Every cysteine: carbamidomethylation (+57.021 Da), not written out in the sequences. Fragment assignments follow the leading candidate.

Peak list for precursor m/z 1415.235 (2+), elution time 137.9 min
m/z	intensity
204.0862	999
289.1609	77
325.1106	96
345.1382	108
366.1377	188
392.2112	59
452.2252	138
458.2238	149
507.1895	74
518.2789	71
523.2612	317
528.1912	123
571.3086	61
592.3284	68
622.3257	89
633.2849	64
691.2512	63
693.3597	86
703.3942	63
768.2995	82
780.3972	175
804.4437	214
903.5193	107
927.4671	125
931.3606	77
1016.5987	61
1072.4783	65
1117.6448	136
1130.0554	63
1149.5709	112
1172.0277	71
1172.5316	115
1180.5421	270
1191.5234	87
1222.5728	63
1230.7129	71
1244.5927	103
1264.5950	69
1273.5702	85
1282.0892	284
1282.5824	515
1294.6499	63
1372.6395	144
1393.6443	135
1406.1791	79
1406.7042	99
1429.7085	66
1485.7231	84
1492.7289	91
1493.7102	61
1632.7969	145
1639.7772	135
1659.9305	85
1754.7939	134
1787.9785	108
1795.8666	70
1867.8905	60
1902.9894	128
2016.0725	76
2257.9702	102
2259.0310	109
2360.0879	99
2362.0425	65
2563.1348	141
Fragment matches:
- y7+, 804.44
- y10+, 1117.64
- y17+, 1902.99
- b8+, 927.47
- y16+, 1787.98
- y8+, 903.52
- precursor-NH3++, 1406.70
- y15+, 1659.93
- y18+, 2016.07
- y4+, 518.28
- y11+, 1230.71
- b16-H2O+, 1795.87
- y23++, 1294.65
- y6+, 703.39
- b5+, 571.31
- y9+, 1016.60
Interpretation: IQTVENELDQTQEALTLVTGKLEEK
Confidence in the match: 0.99
Mods: none
Elemental formula: C121H205N31O46
Calculated monoisotopic mass: 2828.4655 Da
Cleavages seen: 13 of 24
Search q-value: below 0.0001
Order taken from the database: I1-Q2, T3-E5, N6-E7, T11-A14, G20-K21, L22-K25

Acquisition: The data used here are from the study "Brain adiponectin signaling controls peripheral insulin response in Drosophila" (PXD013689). Species sampled: Drosophila melanogaster. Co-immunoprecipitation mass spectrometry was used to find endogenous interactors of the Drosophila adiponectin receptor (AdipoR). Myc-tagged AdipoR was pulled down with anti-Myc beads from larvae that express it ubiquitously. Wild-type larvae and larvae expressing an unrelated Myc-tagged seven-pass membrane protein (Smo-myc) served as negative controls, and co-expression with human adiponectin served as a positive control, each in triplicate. The sample: material: whole larvae lysate; extract: anti-Myc immunoprecipitation. The proteins were cleaved with trypsin. For these measurements the instrument was Q Exactive.